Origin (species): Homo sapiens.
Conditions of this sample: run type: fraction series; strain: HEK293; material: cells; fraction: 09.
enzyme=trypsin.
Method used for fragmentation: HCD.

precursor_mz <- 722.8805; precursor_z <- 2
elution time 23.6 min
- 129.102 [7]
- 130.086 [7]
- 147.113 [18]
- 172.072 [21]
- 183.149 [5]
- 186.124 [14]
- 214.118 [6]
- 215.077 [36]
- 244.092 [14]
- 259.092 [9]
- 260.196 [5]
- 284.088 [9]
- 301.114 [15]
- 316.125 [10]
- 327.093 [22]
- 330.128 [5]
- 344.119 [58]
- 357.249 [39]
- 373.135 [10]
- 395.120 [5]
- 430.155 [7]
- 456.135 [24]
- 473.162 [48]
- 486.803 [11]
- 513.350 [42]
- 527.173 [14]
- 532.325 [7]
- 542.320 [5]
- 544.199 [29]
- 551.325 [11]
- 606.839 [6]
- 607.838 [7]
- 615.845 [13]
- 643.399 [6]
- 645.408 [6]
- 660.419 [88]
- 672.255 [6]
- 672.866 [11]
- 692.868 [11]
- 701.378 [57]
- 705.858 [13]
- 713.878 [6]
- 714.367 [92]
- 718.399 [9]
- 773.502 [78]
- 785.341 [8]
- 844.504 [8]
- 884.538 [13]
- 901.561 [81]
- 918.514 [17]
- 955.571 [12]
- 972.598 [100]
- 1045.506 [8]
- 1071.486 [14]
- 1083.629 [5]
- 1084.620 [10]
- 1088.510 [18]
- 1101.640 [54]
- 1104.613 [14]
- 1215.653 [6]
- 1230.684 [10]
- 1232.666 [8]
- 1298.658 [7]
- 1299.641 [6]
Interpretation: (carb)-GNEEAQIFRPLK [very high]
Formula: C63H101N19O20; Calculated mass: 1443.7470 Da; Cleavages seen: 11 of 11; Protein: 116 kDa U5 small nuclear ribonucleoprotein component (EFTUD2, Q15029); Residues: 570-581; Organism: Homo sapiens; Residues the ladder does not order: none
Interpreted peaks: 129.102 (y1-H2O) | 130.086 (y1-NH3) | 147.113 (y1) | 215.077 (b2) | 244.092 (int(NE)) | 259.092 (int(EE)) | 260.196 (y2) | 316.125 (a3) | 327.093 (b3-NH3) | 330.128 (int(EEA)) | 344.119 (b3) | 357.249 (y3) | 373.135 (int(NEE)) | 456.135 (b4-NH3) | 473.162 (b4) | 486.803 (y8++) | 513.350 (y4) | 527.173 (b5-NH3) | 542.320 (y9-H2O++) | 544.199 (b5) | 551.325 (y9++) | 606.839 (y10-H2O++) | 615.845 (y10++) | 660.419 (y5) | 672.255 (b6) | 672.866 (y11++) | 713.878 (precursor-H2O++) | 714.367 (precursor-NH3++) | 773.502 (y6) | 785.341 (b7) | 884.538 (y7-NH3) | 901.561 (y7) | 955.571 (y8-NH3) | 972.598 (y8) | 1071.486 (b9-NH3) | 1083.629 (y9-H2O) | 1084.620 (y9-NH3) | 1088.510 (b9) | 1101.640 (y9) | 1230.684 (y10) | 1298.658 (b11)